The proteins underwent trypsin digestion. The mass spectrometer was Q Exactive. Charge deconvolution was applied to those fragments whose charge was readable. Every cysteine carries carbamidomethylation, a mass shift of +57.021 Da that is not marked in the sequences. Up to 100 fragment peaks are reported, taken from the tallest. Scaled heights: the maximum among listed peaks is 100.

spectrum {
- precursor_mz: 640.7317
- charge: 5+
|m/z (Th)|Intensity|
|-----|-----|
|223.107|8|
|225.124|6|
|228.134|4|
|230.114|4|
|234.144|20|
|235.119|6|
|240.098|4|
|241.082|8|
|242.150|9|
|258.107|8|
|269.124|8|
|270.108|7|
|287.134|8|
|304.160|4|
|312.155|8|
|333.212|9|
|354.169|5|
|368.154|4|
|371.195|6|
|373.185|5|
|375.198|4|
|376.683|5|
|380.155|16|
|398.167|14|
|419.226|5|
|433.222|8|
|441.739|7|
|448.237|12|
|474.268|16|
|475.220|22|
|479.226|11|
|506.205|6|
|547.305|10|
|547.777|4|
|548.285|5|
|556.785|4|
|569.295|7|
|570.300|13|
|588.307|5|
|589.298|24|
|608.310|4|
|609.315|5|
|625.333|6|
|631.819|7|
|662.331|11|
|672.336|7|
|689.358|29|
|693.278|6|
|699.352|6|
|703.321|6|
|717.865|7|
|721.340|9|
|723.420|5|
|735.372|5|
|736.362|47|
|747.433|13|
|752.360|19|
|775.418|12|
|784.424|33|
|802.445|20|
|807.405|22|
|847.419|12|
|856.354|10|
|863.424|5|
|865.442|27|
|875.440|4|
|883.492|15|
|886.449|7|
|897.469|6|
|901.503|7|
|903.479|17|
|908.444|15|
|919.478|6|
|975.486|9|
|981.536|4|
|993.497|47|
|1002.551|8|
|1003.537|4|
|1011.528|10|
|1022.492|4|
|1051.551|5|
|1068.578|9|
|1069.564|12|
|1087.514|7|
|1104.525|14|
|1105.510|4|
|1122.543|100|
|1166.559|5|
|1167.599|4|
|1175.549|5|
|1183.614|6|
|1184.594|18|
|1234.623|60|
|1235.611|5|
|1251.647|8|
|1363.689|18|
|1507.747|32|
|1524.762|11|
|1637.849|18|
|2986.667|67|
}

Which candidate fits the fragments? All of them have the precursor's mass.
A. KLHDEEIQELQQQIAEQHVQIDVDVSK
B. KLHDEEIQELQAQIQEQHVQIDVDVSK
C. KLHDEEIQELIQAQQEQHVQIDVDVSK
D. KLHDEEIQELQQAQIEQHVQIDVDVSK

B: KLHDEEIQELQAQIQEQHVQIDVDVSK. Matched b and y fragment ions: 18 for A, 22 for B, 18 for C and 19 for D.

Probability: 99%
Explained peaks:
234.144 y2 +SK
333.212 y3 +V
448.237 y4 +D
547.305 y5 +V
662.331 y6 +D
775.418 y7 +I
903.479 y8 +Q
1002.551 y9 +V
570.300 y10(2+) +H
1524.762 y13 +QEQ
1637.849 y14 +I
589.298 y15(3+) +Q
312.155 b5(2+)
752.360 b6 +E
376.683 b6(2+)
865.442 b7 +I
433.222 b7(2+)
993.497 b8 +Q
1122.543 b9 +E
1235.611 b10 +L
1363.689 b11 +Q
717.865 b12(2+) +A
886.449 y8-NH3
625.333 y11-H2O(2+)
1507.747 y13-NH3
847.419 b7-H2O
975.486 b8-H2O
1104.525 b9-H2O
1105.510 b9-NH3
609.315 b10-H2O(2+)
1022.492 b17-NH3(2+)
228.134 int. VQ
230.114 int. QE-CO
240.098 int. QE-H2O
242.150 int. IQ
258.107 int. QE
371.195 int. EIQ